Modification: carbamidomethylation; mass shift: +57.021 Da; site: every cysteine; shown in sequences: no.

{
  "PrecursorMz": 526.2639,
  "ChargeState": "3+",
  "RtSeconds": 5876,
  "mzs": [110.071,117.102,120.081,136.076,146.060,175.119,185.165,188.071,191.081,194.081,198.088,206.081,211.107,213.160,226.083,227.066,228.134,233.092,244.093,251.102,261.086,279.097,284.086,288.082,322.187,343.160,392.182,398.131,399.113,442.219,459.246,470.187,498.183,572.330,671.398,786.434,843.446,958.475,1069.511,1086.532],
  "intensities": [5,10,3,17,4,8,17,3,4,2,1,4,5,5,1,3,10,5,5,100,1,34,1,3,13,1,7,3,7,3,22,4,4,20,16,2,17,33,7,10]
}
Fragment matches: 251.102 (a2), 279.097 (b2), 958.475 (y8), 459.246 (y3), 572.330 (y4), 185.165 (internal-IV-28), 136.076 (imm Y), 843.446 (y7), 671.398 (y5), 322.187 (y2), 1086.532 (y9), 228.134 (internal-VQ), 175.119 (y1), 392.182 (b3), 1069.511 (y9-17), 213.160 (internal-IV), 244.093 (internal-QD), 110.071 (imm H), 288.082 (internal-DGD), 120.081 (imm F), 442.219 (y3-17), 343.160 (internal-VQD), 261.086 (b2-18)
First choice: DYIVQDGDVLHFR
P(correct): 0.99
Could also be: n/a
Modified residues: none
Calculated mass: 1575.7682 Da
Bonds covered: 10 of 12
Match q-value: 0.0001
Residues whose order the peaks leave open: D1-Y2, G7-D8

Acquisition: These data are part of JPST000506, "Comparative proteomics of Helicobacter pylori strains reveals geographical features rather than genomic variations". Sample details: organism: Helicobacter pylori. Proteolysis: trypsin.